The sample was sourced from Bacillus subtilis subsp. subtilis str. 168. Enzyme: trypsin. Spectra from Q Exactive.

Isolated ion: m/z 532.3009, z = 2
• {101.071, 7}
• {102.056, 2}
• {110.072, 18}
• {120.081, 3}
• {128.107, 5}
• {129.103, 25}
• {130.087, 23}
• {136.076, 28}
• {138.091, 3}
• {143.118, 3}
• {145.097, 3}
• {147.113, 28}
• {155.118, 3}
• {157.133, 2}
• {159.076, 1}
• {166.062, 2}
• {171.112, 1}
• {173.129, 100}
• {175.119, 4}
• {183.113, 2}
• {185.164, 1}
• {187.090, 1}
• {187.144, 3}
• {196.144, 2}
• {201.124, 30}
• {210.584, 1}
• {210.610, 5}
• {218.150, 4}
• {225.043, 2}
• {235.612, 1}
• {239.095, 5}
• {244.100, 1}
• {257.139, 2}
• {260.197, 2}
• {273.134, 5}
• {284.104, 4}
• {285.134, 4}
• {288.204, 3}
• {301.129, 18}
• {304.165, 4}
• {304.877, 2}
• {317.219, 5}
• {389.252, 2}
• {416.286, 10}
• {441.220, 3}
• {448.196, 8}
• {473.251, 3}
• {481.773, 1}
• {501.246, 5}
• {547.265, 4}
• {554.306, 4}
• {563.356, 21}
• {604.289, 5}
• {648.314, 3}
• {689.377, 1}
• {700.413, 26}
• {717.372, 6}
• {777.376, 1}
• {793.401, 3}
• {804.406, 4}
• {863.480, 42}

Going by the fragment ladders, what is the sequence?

The precursor's neutral mass is 1062.587 Da, given m/z 532.3009 and charge 2+.

Here is the y series, read from the C-terminus and starting from water plus a proton (19.018):
y1 147.113: +128.095 = K
y2 260.197: +113.084 = L/I
y3 317.219: +57.022 = G
y4 416.286: +99.067 = V
y5 563.356: +147.070 = F
y6 700.413: +137.057 = H
y7 863.480: +163.067 = Y
Remaining mass between the last y ion and MH+: 200.11 = a gap (could be L/I + S, or T + V, in either order)

b ions in order from the N-terminus, measured from a proton (1.007):
b2 201.124: +200.117 = a gap (could be L/I + S, or T + V, in either order)
b4 501.246: +300.122 = a gap (could be H + Y, or N + W, in either order)
b5 648.314: +147.068 = F
b? 804.406: +156.092 = a gap (could be R, or G + V, in either order)
Whole peptide (MH+, less water) minus the last b ion: 241.18 = a gap (could be K + L/I, in either order)

Putting the steps together: [200.117 Da]YHFVGLK. This is not a full sequence. I and L are not distinguished.

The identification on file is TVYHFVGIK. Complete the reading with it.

200.117: TV, 200.116 by calculation
Peptide mass: 1062.586 Da (calculated).

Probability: 99%
Interpreted peaks: 147.113 -> y_1 | 260.197 -> y_2 | 317.219 -> y_3 | 416.286 -> y_4 | 563.356 -> y_5 | 700.413 -> y_6 | 863.480 -> y_7 | 481.773 -> y_8++ | 201.124 -> b_2 | 501.246 -> b_4 | 648.314 -> b_5 | 804.406 -> b_7 | 129.103 -> y_1-H2O | 130.087 -> y_1-NH3 | 183.113 -> b_2-H2O | 173.129 -> a_2 | 473.251 -> a_4 | 143.118 -> int(GI-CO) | 171.112 -> int(GI) | 257.139 -> int(HF-CO) | 273.134 -> int(YH-CO) | 285.134 -> int(HF) | 301.129 -> int(YH) | 304.165 -> int(FVG) | 448.196 -> int(YHF) | 547.265 -> int(VYHF) | 110.072 -> H immonium | 120.081 -> F immonium | 136.076 -> Y immonium